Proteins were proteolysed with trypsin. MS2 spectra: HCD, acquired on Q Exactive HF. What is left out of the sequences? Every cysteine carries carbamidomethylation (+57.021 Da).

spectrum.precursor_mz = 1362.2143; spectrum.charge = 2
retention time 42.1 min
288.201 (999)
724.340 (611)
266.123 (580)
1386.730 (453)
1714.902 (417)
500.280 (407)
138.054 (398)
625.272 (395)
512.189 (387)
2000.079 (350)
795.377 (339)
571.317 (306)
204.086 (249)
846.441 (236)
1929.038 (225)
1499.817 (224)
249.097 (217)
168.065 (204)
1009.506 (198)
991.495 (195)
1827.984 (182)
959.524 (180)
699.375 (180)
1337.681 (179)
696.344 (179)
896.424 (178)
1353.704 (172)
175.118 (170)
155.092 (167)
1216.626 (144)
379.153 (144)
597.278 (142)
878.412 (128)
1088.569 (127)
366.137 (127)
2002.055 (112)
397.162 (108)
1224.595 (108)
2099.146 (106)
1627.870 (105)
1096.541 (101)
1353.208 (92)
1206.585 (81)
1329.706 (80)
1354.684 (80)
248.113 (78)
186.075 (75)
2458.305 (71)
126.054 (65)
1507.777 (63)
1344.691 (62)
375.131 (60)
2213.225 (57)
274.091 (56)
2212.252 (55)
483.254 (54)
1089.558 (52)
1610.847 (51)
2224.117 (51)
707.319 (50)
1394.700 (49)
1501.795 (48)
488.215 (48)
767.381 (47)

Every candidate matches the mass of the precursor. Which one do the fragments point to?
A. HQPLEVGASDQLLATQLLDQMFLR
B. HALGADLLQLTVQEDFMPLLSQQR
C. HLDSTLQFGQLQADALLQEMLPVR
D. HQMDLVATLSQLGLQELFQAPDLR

D, which is HQMDLVATLSQLGLQELFQAPDLR.

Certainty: 99%
Explained peaks: {"y2": 288.201, "b6": 724.340, "b2": 266.123, "y12": 1386.730, "y15": 1714.902, "y4": 500.280, "b5": 625.272, "b4": 512.189, "y18": 2000.079, "b7": 795.377, "y5": 571.317, "y7": 846.441, "y17": 1929.038, "y13": 1499.817, "b2-NH3": 249.097, "b9": 1009.506, "b9-H2O": 991.495, "y16": 1827.984, "y8": 959.524, "y6": 699.375, "b12": 1337.681, "a6": 696.344, "b8": 896.424, "precursor-H2O++ iso1": 1353.704, "y1": 175.118, "y10": 1216.626, "b3-H2O": 379.153, "a5": 597.278, "b8-H2O": 878.412, "y9": 1088.569, "b3": 397.162, "b11": 1224.595, "y19": 2099.146, "y14": 1627.870, "b10": 1096.541, "precursor-H2O++": 1353.208, "b11-H2O": 1206.585, "y11": 1329.706, "b2-H2O": 248.113, "y22": 2458.305, "b14": 1507.777, "int. QMD": 375.131, "y4-NH3": 483.254, "y14-NH3": 1610.847, "b20": 2224.117, "b6-NH3": 707.319, "b13": 1394.700, "int. QMDL": 488.215, "a7": 767.381}